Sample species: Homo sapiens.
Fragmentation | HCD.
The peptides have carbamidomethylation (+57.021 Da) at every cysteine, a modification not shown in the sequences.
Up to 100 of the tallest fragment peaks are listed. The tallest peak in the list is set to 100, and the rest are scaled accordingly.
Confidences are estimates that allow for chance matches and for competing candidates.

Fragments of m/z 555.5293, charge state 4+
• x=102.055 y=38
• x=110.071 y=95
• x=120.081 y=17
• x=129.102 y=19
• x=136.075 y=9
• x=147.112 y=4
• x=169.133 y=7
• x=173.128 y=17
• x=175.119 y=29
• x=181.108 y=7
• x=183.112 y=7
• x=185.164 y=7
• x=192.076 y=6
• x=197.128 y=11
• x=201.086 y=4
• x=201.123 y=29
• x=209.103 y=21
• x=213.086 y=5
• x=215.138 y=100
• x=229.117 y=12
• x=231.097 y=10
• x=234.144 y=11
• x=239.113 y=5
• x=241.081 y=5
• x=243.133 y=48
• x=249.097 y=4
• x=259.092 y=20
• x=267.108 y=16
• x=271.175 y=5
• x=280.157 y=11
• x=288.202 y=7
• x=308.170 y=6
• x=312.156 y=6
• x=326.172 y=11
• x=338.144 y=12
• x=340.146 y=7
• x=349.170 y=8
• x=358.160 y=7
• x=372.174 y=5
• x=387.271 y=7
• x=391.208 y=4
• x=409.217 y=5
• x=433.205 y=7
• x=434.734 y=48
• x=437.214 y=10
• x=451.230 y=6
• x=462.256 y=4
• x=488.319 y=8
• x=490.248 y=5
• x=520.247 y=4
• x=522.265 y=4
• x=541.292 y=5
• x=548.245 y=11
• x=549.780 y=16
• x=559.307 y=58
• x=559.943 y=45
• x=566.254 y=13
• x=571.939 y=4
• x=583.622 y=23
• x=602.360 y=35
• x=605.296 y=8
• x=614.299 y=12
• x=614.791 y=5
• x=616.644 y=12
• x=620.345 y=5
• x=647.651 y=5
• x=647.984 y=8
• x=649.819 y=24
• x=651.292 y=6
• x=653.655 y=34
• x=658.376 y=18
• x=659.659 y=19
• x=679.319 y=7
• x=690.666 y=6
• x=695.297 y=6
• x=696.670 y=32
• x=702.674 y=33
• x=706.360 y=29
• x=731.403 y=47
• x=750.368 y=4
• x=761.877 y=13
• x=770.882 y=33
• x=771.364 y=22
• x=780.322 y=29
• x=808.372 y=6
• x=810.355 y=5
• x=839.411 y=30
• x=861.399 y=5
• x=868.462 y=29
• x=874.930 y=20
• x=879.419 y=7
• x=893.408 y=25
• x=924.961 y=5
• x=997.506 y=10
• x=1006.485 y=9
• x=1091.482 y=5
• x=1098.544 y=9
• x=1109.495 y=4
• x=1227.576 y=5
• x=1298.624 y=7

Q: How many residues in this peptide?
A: Length: 19 residues.

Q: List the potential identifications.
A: {"LEEVAHELAETEHENTVLR": "99%"}

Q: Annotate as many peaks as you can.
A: y1 = 175.119, y2 = 288.202, y3 = 387.271, y4 = 488.319, y5 = 602.360, y6 = 731.403, y7 = 868.462, y7^2+ = 434.734, y8 = 997.506, y9 = 1098.544, y9^2+ = 549.780, y10^2+ = 614.299, y11 = 1298.624, y11^2+ = 649.819, y12^2+ = 706.360, y13^2+ = 770.882, y14^2+ = 839.411, y14^3+ = 559.943, y15^2+ = 874.930, y15^3+ = 583.622, y16^3+ = 616.644, y17^3+ = 659.659, y18^3+ = 702.674, b2 = 243.133, b3 = 372.174, y2-NH3 = 271.175, y8-H2O^2+ = 490.248, y10-H2O^2+ = 605.296, y13-H2O^2+ = 761.877, a2 = 215.138, int(TV-CO) = 173.128, int(AH-CO) = 181.108, int(TV-H2O) = 183.112, int(AE) = 201.086, int(TV) = 201.123, int(AH) = 209.103, int(ET-H2O) = 213.086, int(EV) = 229.117, int(ET) = 231.097, int(HE-CO) = 239.113, int(EE-H2O) = 241.081, int(HE-H2O) = 249.097, int(EE) = 259.092, int(HE) = 267.108, int(VAH) = 308.170, int(AHE) = 338.144, int(EEV) = 358.160, int(EVAH) = 437.214, int(AHEL) = 451.230, imm(E) = 102.055, imm(H) = 110.071